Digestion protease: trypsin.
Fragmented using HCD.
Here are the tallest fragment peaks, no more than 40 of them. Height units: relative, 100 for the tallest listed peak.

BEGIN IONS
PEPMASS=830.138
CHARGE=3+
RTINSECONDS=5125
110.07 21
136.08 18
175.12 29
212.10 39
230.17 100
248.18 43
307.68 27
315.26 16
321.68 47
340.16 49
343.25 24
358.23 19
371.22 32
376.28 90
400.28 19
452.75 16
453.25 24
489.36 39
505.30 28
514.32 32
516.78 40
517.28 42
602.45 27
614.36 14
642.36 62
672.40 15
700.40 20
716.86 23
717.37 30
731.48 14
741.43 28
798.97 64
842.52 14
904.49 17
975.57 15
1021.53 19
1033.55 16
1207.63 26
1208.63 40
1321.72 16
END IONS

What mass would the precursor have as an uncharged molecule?
Evaluating 3 × (m/z − 1.00728) gives 2487.392 Da.

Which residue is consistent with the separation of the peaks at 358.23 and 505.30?
That is a gap of 147.07, so it matches phenylalanine (F) (residue mass 147.07).

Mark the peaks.
376.28 = y1 +K[TMT6plex], 489.36 = y2 +L, 602.45 = y3 +L, 731.48 = y4 +E, 358.23 = b1 +[TMT6plex]-Q, 505.30 = b2 +F, 642.36 = b3 +H, 321.68 = b3++, 741.43 = b4 +V, 371.22 = b4++, 904.49 = b5 +Y, 452.75 = b5++, 516.78 = b6++ +Q, 842.52 = y5-NH3, 614.36 = a3, 110.07 = Imm-H, 136.08 = Imm-Y, 230.17 = cleaved tag, 517.28 = b6++ iso1

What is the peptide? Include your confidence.
[TMT6plex]-QFHVYQLQQLDQELLK[TMT6plex] - 99%

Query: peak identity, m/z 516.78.
The signal at m/z 516.78 corresponds to b6++, namely the first 6 residues (QFHVYQ), charge 2+.

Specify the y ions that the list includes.
y1, y2, y3 and y4.

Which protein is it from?
Cullin-7 (CUL7, Q14999, Homo sapiens), residues 1317 to 1332; the same sequence is also encoded elsewhere (other genes: 1).

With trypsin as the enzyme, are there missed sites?
Count: 0.